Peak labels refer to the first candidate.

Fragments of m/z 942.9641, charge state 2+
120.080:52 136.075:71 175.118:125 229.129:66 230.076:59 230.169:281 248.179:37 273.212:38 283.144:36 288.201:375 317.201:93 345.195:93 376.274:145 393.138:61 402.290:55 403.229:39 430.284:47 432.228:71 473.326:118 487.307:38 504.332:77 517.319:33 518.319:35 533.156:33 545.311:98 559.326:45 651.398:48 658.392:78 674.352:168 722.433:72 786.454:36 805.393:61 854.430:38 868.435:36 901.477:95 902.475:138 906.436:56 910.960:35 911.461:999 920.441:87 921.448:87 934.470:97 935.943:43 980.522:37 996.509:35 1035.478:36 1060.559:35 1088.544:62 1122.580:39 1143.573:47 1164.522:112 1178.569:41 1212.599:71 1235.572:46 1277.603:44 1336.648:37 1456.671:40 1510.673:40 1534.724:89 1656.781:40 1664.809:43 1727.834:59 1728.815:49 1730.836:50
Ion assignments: y1 +R at 175.118, y2 +L at 288.201, y3 +D at 403.229, b1 +[TMT6plex]-D at 345.195, b2 +S at 432.228, b3 +L at 545.311, b4 +L at 658.392, b5 +Q at 786.454, b6 +D at 901.477, y8-CH4SO at 920.441, a1 at 317.201, a3 at 517.319, prec-CH4SO++ at 910.960, imm. F at 120.080, whole tag at 230.169, y8-CH4SO isotope at 921.448
Leading candidate: [TMT6plex]-DSLLQDGEFTM[Oxidation]DLR
Chance of being right: 99%
PTMs: a TMT 6/10/11-plex tag on the N-terminus and oxidation on M11; Calculated monoisotopic mass: 1883.9138 Da; Backbone bonds with an ion: 9 of 13; Order not shown by the fragments: G7-M11

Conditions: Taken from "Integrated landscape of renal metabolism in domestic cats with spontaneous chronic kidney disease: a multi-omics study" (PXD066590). The biological material was derived from Felis catus. Conditions of this sample: material: kidney cortex. Digestion of the proteins employed trypsin. Spectra from Orbitrap Fusion Lumos.